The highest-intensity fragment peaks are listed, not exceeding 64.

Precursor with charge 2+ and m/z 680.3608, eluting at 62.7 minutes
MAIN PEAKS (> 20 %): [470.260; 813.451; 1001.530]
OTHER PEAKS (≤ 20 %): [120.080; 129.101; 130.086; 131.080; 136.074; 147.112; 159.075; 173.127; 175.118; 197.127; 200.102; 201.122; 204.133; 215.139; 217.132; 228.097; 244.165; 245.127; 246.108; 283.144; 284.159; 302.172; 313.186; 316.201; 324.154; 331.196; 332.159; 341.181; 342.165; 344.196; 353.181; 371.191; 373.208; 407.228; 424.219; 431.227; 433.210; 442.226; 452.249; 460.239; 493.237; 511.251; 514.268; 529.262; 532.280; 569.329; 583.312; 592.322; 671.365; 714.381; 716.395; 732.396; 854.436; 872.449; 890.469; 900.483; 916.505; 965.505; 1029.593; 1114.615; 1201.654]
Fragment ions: [(470.260, "y4"), (813.451, "y7"), (1001.530, "y9"), (900.483, "y8"), (228.097, "b3-H2O"), (246.108, "b3"), (131.080, "a2"), (373.208, "y3"), (173.127, "SL-CO internal"), (341.181, "b4-H2O"), (120.080, "F immonium"), (159.075, "b2"), (129.101, "y1-H2O"), (407.228, "y7^2+"), (569.329, "y5"), (452.249, "y4-H2O"), (284.159, "SLT-H2O internal"), (147.112, "y1"), (529.262, "b6-H2O"), (1201.654, "y11"), (201.122, "SL internal"), (442.226, "b5-H2O"), (1114.615, "y10"), (460.239, "b5"), (872.449, "b9-H2O"), (332.159, "SPF internal"), (245.127, "PF internal"), (324.154, "PPE internal"), (344.196, "PFV internal"), (431.227, "SPFV internal"), (716.395, "y6"), (890.469, "b9"), (215.139, "LT internal"), (433.210, "TSPF internal"), (130.086, "y1-NH3"), (197.127, "VP internal"), (592.322, "y11-H2O^2+"), (302.172, "SLT internal"), (217.132, "PF-CO internal")]
Interpretation: SASLTSPFVPPEK [confident]
Modified residues: none
Chemical formula: C62H98N14O20
Monoisotopic mass: 1358.7082 Da
Mass error: -0.8 ppm
Cleavages seen: 10 of 12
From protein: mTERF protein (KIW84_014278, A0A9D5BMN8)
Residues: 333-345
Species: Pisum sativum
Observed mass: 1358.707 Da

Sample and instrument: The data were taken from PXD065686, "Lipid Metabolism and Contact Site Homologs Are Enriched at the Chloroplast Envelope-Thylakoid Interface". The biological source of the sample is Lathyrus oleraceus. Conditions of this sample: material: chloroplast membrane fraction; extract: sucrose gradient membrane fraction, in-gel tryptic digest. Protease used: trypsin. The instrument in this experiment was Orbitrap Eclipse.